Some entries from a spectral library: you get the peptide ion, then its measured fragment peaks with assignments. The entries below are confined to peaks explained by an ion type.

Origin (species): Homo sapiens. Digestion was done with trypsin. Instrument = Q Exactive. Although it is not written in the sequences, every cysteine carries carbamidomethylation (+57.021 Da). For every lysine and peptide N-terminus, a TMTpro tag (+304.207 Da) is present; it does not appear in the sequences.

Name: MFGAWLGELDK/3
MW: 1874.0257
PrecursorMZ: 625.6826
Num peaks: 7
436.253 8 b1
451.319 34 y1
566.347 81 y2
679.430 32 y3
711.381 96 b4
865.493 21 y5
897.460 100 b5
Conf.: 99%